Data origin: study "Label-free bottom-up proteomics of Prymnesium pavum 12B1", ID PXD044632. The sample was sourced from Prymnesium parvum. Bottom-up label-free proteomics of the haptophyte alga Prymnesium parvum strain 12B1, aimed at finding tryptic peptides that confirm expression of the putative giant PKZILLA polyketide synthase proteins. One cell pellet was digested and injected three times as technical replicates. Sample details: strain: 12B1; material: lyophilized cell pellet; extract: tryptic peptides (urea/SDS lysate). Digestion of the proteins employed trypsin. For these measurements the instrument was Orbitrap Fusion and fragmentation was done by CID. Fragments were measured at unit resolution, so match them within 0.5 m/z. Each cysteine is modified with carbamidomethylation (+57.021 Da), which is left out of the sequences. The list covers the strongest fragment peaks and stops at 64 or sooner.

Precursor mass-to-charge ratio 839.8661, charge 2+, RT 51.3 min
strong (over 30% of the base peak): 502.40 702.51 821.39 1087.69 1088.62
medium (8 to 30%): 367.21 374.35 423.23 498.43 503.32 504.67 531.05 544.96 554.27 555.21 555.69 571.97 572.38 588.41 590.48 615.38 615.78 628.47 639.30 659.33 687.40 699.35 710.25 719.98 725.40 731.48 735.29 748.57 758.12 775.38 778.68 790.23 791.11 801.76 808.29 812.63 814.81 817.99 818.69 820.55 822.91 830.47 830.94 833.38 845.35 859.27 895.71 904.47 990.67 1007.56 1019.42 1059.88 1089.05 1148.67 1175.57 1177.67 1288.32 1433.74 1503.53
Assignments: 374.35 y3 +AQR; 502.40 y4 +Q; 615.38 y5 +L; 702.51 y6 +S; 904.47 y8 +AM; 1148.67 y10 +ED; 775.38 b7; 1177.67 b11; 830.94 p-H2O^2
Possible identities: {"EASNEEDAMSLQAQR": "confident, 99%"}
PTMs: none
Chemical formula: C65H107N21O29S
Error: -5.2 ppm
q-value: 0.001
Residues the ladder does not order: E1-E5, E6-D7, A8-M9, A13-R15